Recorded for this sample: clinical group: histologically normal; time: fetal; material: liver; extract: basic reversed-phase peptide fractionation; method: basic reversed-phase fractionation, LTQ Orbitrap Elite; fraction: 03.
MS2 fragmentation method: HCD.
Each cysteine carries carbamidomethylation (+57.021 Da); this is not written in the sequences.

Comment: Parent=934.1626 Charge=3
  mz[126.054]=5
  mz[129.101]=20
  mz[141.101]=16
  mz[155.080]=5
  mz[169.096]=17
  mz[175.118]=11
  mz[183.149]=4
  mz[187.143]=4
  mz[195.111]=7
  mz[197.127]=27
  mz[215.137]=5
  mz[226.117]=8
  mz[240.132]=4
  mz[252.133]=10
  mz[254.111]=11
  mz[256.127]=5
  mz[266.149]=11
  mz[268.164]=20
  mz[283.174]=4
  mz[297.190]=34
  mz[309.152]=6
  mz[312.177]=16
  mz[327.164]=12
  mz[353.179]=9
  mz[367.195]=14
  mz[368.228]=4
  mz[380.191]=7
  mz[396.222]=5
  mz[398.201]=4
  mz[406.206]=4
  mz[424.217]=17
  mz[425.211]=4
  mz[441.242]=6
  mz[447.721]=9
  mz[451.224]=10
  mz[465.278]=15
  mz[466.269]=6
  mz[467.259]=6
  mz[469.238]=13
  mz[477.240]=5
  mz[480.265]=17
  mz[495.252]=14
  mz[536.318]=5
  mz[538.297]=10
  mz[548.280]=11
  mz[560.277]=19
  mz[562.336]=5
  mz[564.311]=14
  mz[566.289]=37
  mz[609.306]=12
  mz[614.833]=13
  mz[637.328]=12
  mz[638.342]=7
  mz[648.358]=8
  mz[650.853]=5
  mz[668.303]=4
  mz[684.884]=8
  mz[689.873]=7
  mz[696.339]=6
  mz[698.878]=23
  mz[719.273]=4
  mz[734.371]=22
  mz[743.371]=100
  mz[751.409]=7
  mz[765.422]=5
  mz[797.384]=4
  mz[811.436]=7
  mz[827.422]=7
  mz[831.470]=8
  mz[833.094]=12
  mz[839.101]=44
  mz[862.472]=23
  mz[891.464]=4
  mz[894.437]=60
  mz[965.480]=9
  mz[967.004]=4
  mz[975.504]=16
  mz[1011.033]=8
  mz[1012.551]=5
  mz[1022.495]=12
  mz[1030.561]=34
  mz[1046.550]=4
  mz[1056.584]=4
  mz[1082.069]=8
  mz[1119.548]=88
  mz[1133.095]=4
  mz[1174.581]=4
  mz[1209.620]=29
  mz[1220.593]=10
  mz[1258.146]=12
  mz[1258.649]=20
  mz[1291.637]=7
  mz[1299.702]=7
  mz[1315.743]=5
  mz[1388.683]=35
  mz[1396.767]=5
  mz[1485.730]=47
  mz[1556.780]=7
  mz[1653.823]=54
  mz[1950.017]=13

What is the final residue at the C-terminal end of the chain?
R (arginine).

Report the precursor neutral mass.
That works out to 2799.466 Da: (m/z − 1.00728) × 3.

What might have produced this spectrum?
ITAPPGTAAAPAKPAPPATPGAPTSPAEHR, confident, 99%

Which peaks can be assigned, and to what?
141.101 (internal-AP-CO); 155.080 (internal-PG); 169.096 (internal-AP); 175.118 (y1); 187.143 (a2); 195.111 (internal-PP); 197.127 (b2-H2O); 215.137 (b2); 226.117 (internal-PGA); 240.132 (internal-AAP); 252.133 (internal-PPG); 256.127 (internal-PGT); 266.149 (internal-APP); 268.164 (b3-H2O); 297.190 (internal-PAK); 312.177 (y2); 327.164 (internal-PGTA); 353.179 (internal-PPGT); 367.195 (internal-TAPP); 368.228 (internal-APAK); 398.201 (internal-PGTAA); 424.217 (internal-PPGTA); 447.721 (y8^2); 465.278 (internal-PAKPA); 469.238 (internal-PGTAAA); 495.252 (internal-PPGTAA); 560.277 (y11^2); 609.306 (y5); 638.342 (b7); 696.339 (y6); 734.371 (y15-H2O^2); 743.371 (y15^2); 797.384 (y7); 827.422 (y17^2); 839.101 (y27^3); 891.464 (y18^2); 894.437 (y8); 965.480 (y9); 967.004 (y20-NH3^2); 975.504 (y20^2); 1011.033 (y21^2); 1022.495 (y10); 1046.550 (y22^2); 1082.069 (y23^2); 1119.548 (y11); 1209.620 (y26^2); 1220.593 (y12); 1258.146 (y27^2); 1258.649 (y27^2 13C); 1291.637 (y13); 1315.743 (b15); 1388.683 (y14); 1485.730 (y15); 1556.780 (y16); 1653.823 (y17); 1950.017 (y20)